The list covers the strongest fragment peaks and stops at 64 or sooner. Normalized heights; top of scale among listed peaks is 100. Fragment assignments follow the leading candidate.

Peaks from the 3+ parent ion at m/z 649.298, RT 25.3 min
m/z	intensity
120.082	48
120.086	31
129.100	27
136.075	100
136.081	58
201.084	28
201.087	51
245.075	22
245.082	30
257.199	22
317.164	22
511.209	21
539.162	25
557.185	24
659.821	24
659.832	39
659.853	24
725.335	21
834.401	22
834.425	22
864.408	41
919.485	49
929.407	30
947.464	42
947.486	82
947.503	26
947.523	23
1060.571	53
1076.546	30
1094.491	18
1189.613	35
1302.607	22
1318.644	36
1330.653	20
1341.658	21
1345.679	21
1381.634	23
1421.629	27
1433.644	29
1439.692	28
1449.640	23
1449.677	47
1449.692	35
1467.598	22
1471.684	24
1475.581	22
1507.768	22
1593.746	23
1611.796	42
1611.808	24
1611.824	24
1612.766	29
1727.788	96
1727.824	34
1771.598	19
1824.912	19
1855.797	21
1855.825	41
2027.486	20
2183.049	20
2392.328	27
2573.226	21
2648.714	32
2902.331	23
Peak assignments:
834.401	b(7)
947.486	b(8)
1060.571	b(9)
1189.613	b(10)
1318.644	b(11)
659.832	b(11)^2
1449.692	b(12)
1612.766	b(13)
1727.788	b(14)
864.408	b(14)^2
201.087	y(2)-H2O
136.075	imm Y
Leading candidate: KDRAEAYLIEEMYDEA (very high, 99%)
Modifications: none; Molecular formula: C84H128N20O31S; Matched intensity: 31%; Bond coverage: 8 of 15; Observed mass: 1944.872 Da

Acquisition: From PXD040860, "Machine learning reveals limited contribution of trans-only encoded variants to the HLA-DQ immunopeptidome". The sample comes from Homo sapiens. The analysis was done without digesting the sample with a protease. Analysis was carried out on TripleTOF 5600.